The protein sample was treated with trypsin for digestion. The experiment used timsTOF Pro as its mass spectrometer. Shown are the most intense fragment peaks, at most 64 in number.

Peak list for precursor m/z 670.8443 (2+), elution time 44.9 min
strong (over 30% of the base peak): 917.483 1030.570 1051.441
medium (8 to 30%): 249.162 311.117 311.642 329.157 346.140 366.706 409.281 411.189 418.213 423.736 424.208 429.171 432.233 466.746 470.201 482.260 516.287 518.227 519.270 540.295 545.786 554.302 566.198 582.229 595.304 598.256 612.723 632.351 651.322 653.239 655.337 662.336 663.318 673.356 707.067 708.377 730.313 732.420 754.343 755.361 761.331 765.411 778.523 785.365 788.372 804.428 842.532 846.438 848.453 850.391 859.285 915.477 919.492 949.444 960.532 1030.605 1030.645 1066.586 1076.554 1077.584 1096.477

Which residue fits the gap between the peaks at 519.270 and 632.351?
The step is 113.081; leucine or isoleucine (L/I) has residue mass 113.084 and matches it.

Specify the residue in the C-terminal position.
Glutamate, symbol E.

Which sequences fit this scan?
{"RFNTLVDALYE": "confident"}

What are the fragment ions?
424.21 y3, 418.21 b3, 519.27 b4, 632.35 b5, 846.44 b7, 917.48 b8, 1030.57 b9, 804.43 y7-H2O, 662.34 parent-NH3^2

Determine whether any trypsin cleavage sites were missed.
The peptide has 1, after R1.

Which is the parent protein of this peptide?
Cell division protein ZapE (zapE, A0A0H3CC45), residues 315 to 325.